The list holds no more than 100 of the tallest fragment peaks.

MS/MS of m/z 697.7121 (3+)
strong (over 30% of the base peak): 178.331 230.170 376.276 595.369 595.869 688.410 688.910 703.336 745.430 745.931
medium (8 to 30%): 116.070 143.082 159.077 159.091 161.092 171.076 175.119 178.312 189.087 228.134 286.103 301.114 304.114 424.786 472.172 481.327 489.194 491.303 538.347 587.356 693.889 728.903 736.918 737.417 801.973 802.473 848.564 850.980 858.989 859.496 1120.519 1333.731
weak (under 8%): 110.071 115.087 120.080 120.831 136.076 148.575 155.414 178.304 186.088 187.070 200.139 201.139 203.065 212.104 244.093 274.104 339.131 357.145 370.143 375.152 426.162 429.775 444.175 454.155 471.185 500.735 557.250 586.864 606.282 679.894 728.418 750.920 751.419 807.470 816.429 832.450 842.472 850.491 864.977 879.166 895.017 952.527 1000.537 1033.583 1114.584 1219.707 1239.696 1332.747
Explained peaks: y8++ isotope at 745.931, y8++ at 745.430, intact tag at 230.170, y1 at 376.276, y7++ isotope at 688.910, y7++ at 688.410, y6++ isotope at 595.869, y6++ at 595.369, b3 at 304.114, y9++ isotope at 802.473, b3-H2O at 286.103, y5++ at 538.347, y8-NH3++ isotope at 737.417, y8-NH3++ at 736.918, a2 at 161.092, y9++ at 801.973, y2 at 491.303, b2-H2O at 171.076, y10++ isotope at 859.496, b5-NH3 at 472.172, y4++ at 481.327, int(DAN) at 301.114, y10++ at 858.989, y3++ at 424.786, b2 at 189.087, imm. W at 159.091, b5 at 489.194, y3 at 848.564, b4 at 375.152, b5-H2O at 471.185, int(SDA) at 274.104, y7-NH3++ at 679.894
Peptide call: TSDANINWNNLK(tmt)DK(tmt) (0.99)
Modified residues: a TMT 6/10/11-plex tag on K12 and a TMT 6/10/11-plex tag on K14
Chemical formula: C85[13C]8H149N23[15N]2O29
Calculated mass: 2090.1162 Da
Error: -0.8 ppm
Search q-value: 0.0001
Protein match: Serotransferrin (TF, Q29443)
Protein's organism: Bos taurus
Measured neutral mass: 2090.114 Da
Stretches of unproven order: T1-S2

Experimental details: The origin of the sample is Homo sapiens. Sample details: material: cultured cells. The proteins were cleaved with trypsin. Fragment spectra were generated by HCD and measured on Orbitrap Fusion Lumos.